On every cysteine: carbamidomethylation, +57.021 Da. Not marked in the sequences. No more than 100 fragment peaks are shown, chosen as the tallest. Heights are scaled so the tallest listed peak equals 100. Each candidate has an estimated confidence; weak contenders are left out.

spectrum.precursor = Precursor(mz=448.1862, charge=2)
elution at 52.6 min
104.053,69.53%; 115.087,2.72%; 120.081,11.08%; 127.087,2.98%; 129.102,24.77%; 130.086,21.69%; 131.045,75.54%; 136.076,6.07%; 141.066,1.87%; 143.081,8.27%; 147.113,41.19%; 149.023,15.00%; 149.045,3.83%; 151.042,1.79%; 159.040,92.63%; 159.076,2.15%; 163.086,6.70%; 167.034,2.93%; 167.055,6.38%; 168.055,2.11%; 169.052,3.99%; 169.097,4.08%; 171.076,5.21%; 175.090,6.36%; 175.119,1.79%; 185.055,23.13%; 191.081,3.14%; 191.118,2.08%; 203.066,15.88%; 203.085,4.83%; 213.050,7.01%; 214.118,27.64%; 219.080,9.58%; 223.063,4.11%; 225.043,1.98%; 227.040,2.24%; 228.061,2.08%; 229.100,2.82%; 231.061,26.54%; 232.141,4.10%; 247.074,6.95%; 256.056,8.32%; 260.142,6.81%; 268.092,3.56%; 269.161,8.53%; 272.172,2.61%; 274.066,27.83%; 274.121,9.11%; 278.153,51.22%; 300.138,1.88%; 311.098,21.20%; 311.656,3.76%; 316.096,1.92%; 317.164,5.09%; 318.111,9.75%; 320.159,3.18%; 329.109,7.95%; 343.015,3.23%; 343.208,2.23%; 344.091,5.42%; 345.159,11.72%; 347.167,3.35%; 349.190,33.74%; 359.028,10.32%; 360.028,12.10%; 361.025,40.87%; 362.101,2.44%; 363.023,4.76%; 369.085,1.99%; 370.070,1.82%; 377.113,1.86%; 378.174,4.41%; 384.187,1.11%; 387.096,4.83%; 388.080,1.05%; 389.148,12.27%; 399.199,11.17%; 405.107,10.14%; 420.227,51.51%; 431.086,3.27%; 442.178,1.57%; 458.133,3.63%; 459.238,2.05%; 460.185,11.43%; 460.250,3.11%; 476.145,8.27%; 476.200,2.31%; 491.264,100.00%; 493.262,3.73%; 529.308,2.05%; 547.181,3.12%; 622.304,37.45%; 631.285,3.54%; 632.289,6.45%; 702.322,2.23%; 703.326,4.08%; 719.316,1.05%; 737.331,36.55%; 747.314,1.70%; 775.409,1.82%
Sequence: [Carbamyl]-DDMAAAMK
Confidence in the match: 0.99
Could also be: none in contention
Modifications: carbamylation on the N-terminus
Theoretical neutral mass: 894.3575 Da
Error: +0.3 ppm
Share of listed intensity explained: 68%
Measured neutral mass: 894.358 Da
Order taken from the database: none
Annotation: 147.113 y1 | 278.153 y2 | 349.190 y3 | 420.227 y4 | 491.264 y5 | 622.304 y6 | 311.656 y6++ | 737.331 y7 | 159.040 b1 | 274.066 b2 | 405.107 b3 | 476.145 b4 | 547.181 b5 | 129.102 y1-H2O | 130.086 y1-NH3 | 260.142 y2-H2O | 719.316 y7-H2O | 256.056 b2-H2O | 387.096 b3-H2O | 458.133 b4-H2O | 131.045 a1 | 377.113 a3 | 115.087 internal-AA-CO | 143.081 internal-AA | 175.090 internal-MA-CO | 203.085 internal-MA | 214.118 internal-AAA | 219.080 internal-DM-CO | 247.074 internal-DM | 274.121 internal-MAA | 318.111 internal-DMA | 345.159 internal-MAAA | 389.148 internal-DMAA | 104.053 Imm-M

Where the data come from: The sample material stems from Homo sapiens. Sample conditions: method: Q Exactive. Precursor fragmentation: HCD.